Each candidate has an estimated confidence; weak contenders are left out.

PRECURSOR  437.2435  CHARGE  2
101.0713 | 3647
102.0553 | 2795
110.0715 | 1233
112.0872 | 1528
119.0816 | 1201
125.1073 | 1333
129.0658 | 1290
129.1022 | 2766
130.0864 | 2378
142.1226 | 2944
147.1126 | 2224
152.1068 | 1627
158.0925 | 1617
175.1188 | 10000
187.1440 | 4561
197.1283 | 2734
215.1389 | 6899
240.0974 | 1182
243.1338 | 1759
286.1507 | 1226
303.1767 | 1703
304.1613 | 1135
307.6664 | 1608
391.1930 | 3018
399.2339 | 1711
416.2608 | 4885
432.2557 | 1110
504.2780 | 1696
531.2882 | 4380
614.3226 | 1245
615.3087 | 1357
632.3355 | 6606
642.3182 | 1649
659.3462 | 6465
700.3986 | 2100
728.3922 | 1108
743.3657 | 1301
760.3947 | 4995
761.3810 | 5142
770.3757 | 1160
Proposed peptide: LTQDLQR - 99%
Modified residues: none
Monoisotopic mass: 872.4716 Da
Precursor mass error: +1.0 ppm
Intensity explained: 54%
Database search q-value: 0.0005
Order not shown by the fragments: none
Assigned peaks: 175.12 is y1 | 303.18 is y2 | 416.26 is y3 | 531.29 is y4 | 659.35 is y5 | 760.39 is y6 | 215.14 is b2 | 158.09 is y1-NH3 | 286.15 is y2-NH3 | 399.23 is y3-NH3 | 642.32 is y5-NH3 | 743.37 is y6-NH3 | 197.13 is b2-H2O | 187.14 is a2 | 101.07 is immonium Q | 112.09 is immonium R-NH3

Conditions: Taxonomy: Synechococcus elongatus PCC 7942 = FACHB-805. The sample: strain: PCC 7942; material: isolated thylakoid membranes; genotype: wild type; medium: BG11; treatment: growth light (40 µmol photons m-2 s-1); time: 14 days. Digestion of the proteins employed trypsin. Instrument for these spectra: Q Exactive.